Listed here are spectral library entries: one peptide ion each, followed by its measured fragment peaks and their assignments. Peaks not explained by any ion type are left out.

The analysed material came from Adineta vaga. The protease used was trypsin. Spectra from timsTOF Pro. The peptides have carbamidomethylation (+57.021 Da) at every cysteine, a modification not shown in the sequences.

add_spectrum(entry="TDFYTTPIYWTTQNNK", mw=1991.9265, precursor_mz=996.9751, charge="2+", mz_array=[364.151, 426.169, 499.220, 503.258, 509.204, 527.216, 600.271, 604.305, 610.252, 628.262, 701.313, 705.354, 711.298, 729.311, 874.406, 891.432, 939.448, 1054.496, 1102.505, 1167.575, 1264.634, 1347.672, 1365.682, 1466.729, 1629.792, 1992.933], intensity_array=[0.26, 0.04, 0.14, 0.11, 0.05, 0.19, 0.07, 0.16, 0.21, 0.31, 0.08, 0.39, 0.73, 0.39, 0.04, 0.33, 0.13, 0.32, 0.04, 0.06, 1.00, 0.05, 0.27, 0.16, 0.11, 0.48], ann=["b3", "internal DFY", "a4", "y4", "b4-H2O", "b4", "a5", "y5", "b5-H2O", "b5", "a6", "y6", "b6-H2O", "b6", "y7-NH3", "y7", "b8", "y8", "b9", "y9", "y10", "y11-H2O", "y11", "y12", "y13", "prec"])
Confidence: 0.99

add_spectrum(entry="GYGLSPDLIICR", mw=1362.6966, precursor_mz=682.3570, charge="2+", mz_array=[278.112, 335.152, 363.203, 391.192, 448.234, 450.236, 460.223, 478.234, 561.317, 673.351, 674.403, 789.440, 886.482, 973.515, 1086.602, 1087.601, 1126.570, 1143.610], intensity_array=[0.10, 0.03, 0.13, 0.02, 0.08, 0.18, 0.04, 0.04, 0.19, 0.18, 0.29, 0.10, 1.00, 0.88, 0.05, 0.05, 0.03, 0.18], ann=["b3", "y2", "a4", "b4", "y3", "a5", "b5-H2O", "b5", "y4", "prec-H2O 2+", "y5", "y6", "y7", "y8", "y9", "y9 13C", "y10-NH3", "y10"])
Confidence: 0.99

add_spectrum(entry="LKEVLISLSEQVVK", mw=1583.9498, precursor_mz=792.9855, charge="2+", mz_array=[242.188, 339.204, 342.203, 357.215, 442.303, 452.292, 455.286, 470.298, 473.310, 555.388, 565.376, 583.384, 602.351, 668.472, 689.385, 696.465, 736.439, 802.468, 878.576, 889.499, 896.576, 1002.584, 1112.657, 1115.666, 1240.713, 1339.784, 1343.780, 1344.772, 1453.867, 1471.872, 1584.963], intensity_array=[0.03, 0.04, 0.10, 0.31, 0.11, 0.02, 0.05, 0.30, 0.06, 0.16, 0.03, 0.39, 0.04, 0.07, 0.18, 0.31, 0.09, 0.17, 0.02, 0.65, 0.08, 0.47, 0.03, 0.41, 0.05, 0.03, 0.08, 0.09, 0.02, 0.18, 1.00], ann=["b2", "internal KEV-H2O", "internal EVL", "internal KEV", "a4", "b4-H2O", "internal EVLI", "b4", "y4", "a5", "b5-H2O", "b5", "y5", "a6", "y6", "b6", "y13 2+", "y7", "b8-H2O", "y8", "b8", "y9", "b10", "y10", "b11", "b12", "y12", "y12 13C", "y13-H2O", "y13", "prec"])
Confidence: 0.99